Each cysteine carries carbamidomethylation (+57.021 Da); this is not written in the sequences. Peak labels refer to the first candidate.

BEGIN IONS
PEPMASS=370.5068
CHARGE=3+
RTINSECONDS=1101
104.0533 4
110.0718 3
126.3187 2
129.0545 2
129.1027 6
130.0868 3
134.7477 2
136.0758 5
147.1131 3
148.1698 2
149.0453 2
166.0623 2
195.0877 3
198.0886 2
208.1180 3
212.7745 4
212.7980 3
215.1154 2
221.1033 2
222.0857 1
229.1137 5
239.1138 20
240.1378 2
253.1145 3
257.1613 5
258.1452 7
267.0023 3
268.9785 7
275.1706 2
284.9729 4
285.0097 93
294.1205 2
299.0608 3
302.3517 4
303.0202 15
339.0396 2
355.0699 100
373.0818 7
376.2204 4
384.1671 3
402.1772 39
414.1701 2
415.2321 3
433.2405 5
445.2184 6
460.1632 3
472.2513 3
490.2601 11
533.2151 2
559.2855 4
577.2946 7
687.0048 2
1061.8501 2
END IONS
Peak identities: 147.1131 y1, 275.1706 y2, 376.2204 y3, 433.2405 y4, 490.2601 y5, 577.2946 y6, 239.1138 b2, 402.1772 b3, 533.2151 b4, 129.1027 y1-18, 130.0868 y1-17, 257.1613 y2-18, 258.1452 y2-17, 415.2321 y4-18, 208.1180 y4-18^2, 472.2513 y5-18, 559.2855 y6-18, 221.1033 b2-18, 384.1671 b3-18, 104.0533 immonium M, 110.0718 immonium H, 136.0758 immonium Y
Likeliest peptide: THYMSGGTQK - 99%
Modified residues: none
Molecular formula: C46H72N14O16S
Calculated monoisotopic mass: 1108.4971 Da
Intensity explained: 34%
Organism: Saccharomyces cerevisiae
Precursor neutral mass: 1108.499 Da

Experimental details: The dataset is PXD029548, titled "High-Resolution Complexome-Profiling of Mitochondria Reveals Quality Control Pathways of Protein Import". Sample source (organism): Saccharomyces cerevisiae. The sample: material: isolated mitochondria; extract: digitonin-solubilised protein complexes, blue native gel slice; fraction: gel slice 113. The proteins underwent trypsin digestion. Acquisition was done on Orbitrap Exploris 480.